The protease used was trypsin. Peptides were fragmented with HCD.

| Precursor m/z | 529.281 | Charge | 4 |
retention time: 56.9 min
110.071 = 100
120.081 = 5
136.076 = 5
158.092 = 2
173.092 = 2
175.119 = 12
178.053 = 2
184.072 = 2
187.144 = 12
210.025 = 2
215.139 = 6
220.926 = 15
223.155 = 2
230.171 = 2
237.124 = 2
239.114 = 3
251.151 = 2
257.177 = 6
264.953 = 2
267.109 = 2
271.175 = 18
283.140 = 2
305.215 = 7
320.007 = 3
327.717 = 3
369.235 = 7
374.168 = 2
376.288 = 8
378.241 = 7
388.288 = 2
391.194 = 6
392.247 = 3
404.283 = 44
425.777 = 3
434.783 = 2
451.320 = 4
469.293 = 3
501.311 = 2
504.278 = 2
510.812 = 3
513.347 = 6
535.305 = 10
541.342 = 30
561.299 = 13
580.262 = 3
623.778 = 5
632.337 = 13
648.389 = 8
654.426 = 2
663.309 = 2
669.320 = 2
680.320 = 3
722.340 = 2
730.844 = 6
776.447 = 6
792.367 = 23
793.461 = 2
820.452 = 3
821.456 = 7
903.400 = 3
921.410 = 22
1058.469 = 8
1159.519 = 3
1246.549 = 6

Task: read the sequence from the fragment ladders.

Precursor record: m/z 529.281 | charge 4+ | neutral mass 2113.095 Da.

Stepping through the y ions from the C-terminus, beginning from water plus a proton (19.018):
y1 175.119: +156.101 = R
y3 391.194: +216.075 = a gap consistent with D + T, or E + S
y4 504.278: +113.084 = L/I
y5 561.299: +57.021 = G
y6 632.337: +71.038 = A
y7 792.367: +160.030 = C(+57.02)
y8 921.410: +129.043 = E
y9 1058.469: +137.059 = H
y10 1159.519: +101.050 = T
y11 1246.549: +87.030 = S
Beyond the last y ion, up to the whole peptide (MH+): 867.55 = a gap consistent with K(+304.21) + M, after taking off the terminal +304.21

In the b series, reading runs from the N-terminus and begins at a proton (1.007):
b1 404.283: +403.276 = V with the terminal +304.21
b2 541.342: +137.059 = H
b3 654.426: +113.084 = L/I

Between the cleavages of b 654.426 and y 1246.549, by the precursor mass: 214.13 = a gap consistent with L/I + T

Partial sequence: (+304.21)-VHL[214.13]STHEC(+57.02)AGL[216.075]R. L = Leu or Ile.

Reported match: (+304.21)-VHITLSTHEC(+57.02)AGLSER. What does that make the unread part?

The gap of 214.13 is TL, calculated 214.132.
The gap of 216.075 is SE, calculated 216.075.
The whole peptide comes to 2113.091 Da, against 2113.095 measured.

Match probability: 0.99
Peak labels: 110.071 is imm(H), 158.092 is y1-NH3, 175.119 is y1, 187.144 is int(IT-CO), 215.139 is int(IT), 223.155 is int(HI-CO), 239.114 is int(TH), 251.151 is int(HI), 267.109 is int(HE), 271.175 is b2^2+, 305.215 is tag ion, 327.717 is b3^2+, 369.235 is b4-H2O^2+, 374.168 is y3-NH3, 376.288 is a1, 378.241 is b4^2+, 391.194 is y3, 404.283 is b1, 425.777 is b5-H2O^2+, 434.783 is b5^2+, 469.293 is b6-H2O^2+, 504.278 is y4, 513.347 is a2, 541.342 is b2, 561.299 is y5, 580.262 is y10^2+, 623.778 is y11^2+, 632.337 is y6, 654.426 is b3, 680.320 is y12^2+, 730.844 is y13^2+, 792.367 is y7, 903.400 is y8-H2O, 921.410 is y8, 1058.469 is y9, 1159.519 is y10, 1246.549 is y11